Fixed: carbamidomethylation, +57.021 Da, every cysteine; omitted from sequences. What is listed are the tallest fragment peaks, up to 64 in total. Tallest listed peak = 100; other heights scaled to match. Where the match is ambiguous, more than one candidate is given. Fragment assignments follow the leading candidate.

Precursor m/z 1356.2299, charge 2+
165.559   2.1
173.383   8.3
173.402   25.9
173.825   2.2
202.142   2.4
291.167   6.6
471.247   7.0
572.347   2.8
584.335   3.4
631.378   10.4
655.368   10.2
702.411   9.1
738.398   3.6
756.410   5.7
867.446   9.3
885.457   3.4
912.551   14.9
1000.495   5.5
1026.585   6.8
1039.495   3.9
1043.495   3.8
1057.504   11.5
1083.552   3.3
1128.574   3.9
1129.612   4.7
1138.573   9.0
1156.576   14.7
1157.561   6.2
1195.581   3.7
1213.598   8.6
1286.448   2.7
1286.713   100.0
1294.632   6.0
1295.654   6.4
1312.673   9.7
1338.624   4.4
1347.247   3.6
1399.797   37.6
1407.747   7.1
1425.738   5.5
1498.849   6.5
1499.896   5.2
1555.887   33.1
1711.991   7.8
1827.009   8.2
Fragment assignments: y3 (291.167); b4 (471.247); b5 (584.335); y7 (631.378); b6 (655.368); y8 (702.411); b7-H2O (738.398); b7 (756.410); b8-H2O (867.446); b8 (885.457); y10 (912.551); b9 (1000.495); y11 (1026.585); b10-H2O (1039.495); b10 (1057.504); a11 (1128.574); b11-H2O (1138.573); b11 (1156.576); b12-H2O (1195.581); b12 (1213.598); y13 (1286.713); b13 (1312.673); precursor-H2O++ (1347.247); y14 (1399.797); b14-H2O (1407.747); b14 (1425.738); y15 (1498.849); y16 (1555.887); y18 (1711.991); y19 (1827.009)
Best match: DLLELATEDGVGVIPYNPIAGGLLSGK 99%
Chemical formula: C122H199N29O40
Theoretical neutral mass: 2710.4429 Da
Bond coverage: 16 of 26
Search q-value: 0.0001
Protein's organism: Ferrimicrobium acidiphilum
Observed mass: 2710.445 Da
Stretches of unproven order: D1-E4, P15-Y16, P18-I19, G21-L24, S25-K27

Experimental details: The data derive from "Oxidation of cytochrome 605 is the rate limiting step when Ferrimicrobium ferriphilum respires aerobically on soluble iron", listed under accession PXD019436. Sample: Ferrimicrobium acidiphilum DSM 19497. The sample: run type: fraction series; strain: DSM 19497; material: cells; fraction: basic reverse phase fraction 02. The proteins underwent trypsin digestion. Instrument used: Orbitrap Fusion. Fragmentation used: HCD.